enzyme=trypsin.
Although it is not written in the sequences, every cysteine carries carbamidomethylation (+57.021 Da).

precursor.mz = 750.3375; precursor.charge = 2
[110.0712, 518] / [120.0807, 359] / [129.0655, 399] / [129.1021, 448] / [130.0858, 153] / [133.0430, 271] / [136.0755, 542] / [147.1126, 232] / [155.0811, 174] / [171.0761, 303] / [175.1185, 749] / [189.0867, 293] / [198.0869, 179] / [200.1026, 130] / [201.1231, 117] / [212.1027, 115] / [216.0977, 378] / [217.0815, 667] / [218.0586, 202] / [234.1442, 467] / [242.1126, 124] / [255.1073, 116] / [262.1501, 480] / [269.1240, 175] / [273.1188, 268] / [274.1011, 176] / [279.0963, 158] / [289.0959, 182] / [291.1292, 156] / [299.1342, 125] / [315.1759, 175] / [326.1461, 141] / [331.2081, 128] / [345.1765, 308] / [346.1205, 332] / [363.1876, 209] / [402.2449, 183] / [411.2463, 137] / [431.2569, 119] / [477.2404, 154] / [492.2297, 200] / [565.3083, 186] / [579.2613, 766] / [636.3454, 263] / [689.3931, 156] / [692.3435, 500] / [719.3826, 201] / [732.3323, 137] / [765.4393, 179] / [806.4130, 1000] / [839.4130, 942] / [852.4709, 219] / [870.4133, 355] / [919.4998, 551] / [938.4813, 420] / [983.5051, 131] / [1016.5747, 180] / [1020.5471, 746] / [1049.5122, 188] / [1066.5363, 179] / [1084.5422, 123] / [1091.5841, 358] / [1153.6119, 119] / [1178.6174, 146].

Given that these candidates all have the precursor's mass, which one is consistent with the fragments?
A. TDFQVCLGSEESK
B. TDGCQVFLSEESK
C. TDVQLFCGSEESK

B, i.e. TDGCQVFLSEESK. b and y ions with a match: 6 for A, 11 for B and 6 for C.

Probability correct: 99%
Fragment assignments: 120.0807 Imm-F, 129.1021 y1-H2O, 130.0858 y1-NH3, 133.0430 Imm-C(cam), 147.1126 y1, 189.0867 a2, 217.0815 b2, 234.1442 y2, 274.1011 b3, 345.1765 y3-H2O, 363.1876 y3, 492.2297 y4, 579.2613 y5, 692.3435 y6, 839.4130 y7, 938.4813 y8, 1049.5122 y9-NH3, 1066.5363 y9